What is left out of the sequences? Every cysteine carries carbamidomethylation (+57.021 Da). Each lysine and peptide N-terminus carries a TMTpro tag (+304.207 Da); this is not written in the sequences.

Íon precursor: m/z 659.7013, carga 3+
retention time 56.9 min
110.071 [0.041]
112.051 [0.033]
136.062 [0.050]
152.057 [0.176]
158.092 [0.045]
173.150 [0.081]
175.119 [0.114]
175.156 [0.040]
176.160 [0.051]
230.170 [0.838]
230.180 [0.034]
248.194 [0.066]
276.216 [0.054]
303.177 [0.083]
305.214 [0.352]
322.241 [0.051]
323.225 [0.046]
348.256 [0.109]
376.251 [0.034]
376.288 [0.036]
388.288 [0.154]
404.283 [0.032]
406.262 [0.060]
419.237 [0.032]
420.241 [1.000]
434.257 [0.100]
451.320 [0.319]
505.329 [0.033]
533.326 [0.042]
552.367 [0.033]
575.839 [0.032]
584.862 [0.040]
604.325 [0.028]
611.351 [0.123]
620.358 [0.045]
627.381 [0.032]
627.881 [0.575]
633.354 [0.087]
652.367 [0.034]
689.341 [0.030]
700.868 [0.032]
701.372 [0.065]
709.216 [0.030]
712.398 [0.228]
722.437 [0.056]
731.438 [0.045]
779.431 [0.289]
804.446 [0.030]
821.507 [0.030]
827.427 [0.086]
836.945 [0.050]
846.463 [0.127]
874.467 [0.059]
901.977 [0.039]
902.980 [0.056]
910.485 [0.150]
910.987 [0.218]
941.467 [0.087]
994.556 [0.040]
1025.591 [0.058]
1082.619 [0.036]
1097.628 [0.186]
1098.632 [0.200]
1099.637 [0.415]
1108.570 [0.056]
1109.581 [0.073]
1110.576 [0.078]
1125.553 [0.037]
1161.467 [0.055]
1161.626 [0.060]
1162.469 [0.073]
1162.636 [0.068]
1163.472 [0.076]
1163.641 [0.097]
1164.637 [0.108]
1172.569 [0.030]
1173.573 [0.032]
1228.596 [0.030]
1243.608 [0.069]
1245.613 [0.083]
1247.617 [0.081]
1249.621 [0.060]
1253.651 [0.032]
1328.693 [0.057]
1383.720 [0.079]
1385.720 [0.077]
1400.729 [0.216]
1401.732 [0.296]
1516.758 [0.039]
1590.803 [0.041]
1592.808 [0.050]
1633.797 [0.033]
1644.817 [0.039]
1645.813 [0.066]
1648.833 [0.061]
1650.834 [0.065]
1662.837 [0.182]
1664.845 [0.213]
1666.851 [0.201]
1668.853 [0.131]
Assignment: DPSKNDTCK - almost certain, 99%
Mods: only the fixed ones; Molecular formula: C65[13C]21H144N16[15N]6O27S; Cleavages seen: 7 of 8; Source protein: Cytochrome b5 type B (CYB5B, O43169); Residues: 112-120; Taxon: Homo sapiens; Order not shown by the fragments: P2-S3
Assignments:
* 451.320 = y1
* 611.351 = y2
* 712.398 = y3
* 827.427 = y4
* 941.467 = y5
* 779.431 = y8^2+
* 420.241 = b1
* 604.325 = b3
* 575.839 = b5^2+
* 633.354 = b6^2+
* 731.438 = int(PSKN)
* 846.463 = int(PSKND)
* 305.214 = tag ion

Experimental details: Sample source (organism): Homo sapiens. Enzyme: trypsin. Fragmentation by HCD; spectra measured on Orbitrap Exploris 480.